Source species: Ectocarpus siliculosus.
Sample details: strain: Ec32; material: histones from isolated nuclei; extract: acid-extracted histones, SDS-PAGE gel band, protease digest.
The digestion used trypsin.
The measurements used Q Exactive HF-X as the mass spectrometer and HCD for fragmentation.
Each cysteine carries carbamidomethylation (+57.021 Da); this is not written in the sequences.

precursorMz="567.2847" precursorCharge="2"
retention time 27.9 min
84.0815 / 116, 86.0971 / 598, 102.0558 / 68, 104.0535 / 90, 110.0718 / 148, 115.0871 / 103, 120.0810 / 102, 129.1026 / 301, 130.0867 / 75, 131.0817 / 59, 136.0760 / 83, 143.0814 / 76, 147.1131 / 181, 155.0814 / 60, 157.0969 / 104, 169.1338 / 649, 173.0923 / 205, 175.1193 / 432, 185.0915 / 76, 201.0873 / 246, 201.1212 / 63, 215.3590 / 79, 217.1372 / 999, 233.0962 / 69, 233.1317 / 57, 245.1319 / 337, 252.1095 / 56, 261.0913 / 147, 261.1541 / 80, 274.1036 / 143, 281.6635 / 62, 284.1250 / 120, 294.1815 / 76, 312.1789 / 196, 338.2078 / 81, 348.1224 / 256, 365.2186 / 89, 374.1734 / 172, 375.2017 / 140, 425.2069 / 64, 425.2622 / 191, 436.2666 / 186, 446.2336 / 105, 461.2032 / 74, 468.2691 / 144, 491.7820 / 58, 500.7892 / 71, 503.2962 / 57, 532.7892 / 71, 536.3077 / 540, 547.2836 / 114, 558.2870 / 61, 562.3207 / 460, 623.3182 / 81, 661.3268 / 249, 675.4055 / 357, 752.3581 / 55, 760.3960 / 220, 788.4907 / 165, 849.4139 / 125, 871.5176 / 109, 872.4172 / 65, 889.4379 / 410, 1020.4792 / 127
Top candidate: IMEVNTANNK (99%)
Modified residues: none
Elemental formula: C46H80N14O17S
Monoisotopic mass: 1132.5547 Da
Explained intensity: 40%
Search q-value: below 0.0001
Protein match: 30S ribosomal protein S1 (Esi_0038_0064, D8LLY2)
Position in protein: 370-379
Stretches of unproven order: none
Labelled peaks: 217.14 [a(2)], 86.10 [imm(L/I)], 889.44 [y(8)], 245.13 [b(2)], 129.10 [y(1)-H2O], 661.33 [y(6)], 760.40 [y(7)], 147.11 [y(1)], 374.17 [b(3)], 375.20 [y(3)], 1020.48 [y(9)], 84.08 [imm(K-NH3)], 547.28 [y(5)], 446.23 [y(4)], 104.05 [imm(M)], 261.15 [y(2)], 130.09 [y(1)-NH3], 102.06 [imm(E)], 872.42 [y(8)-NH3]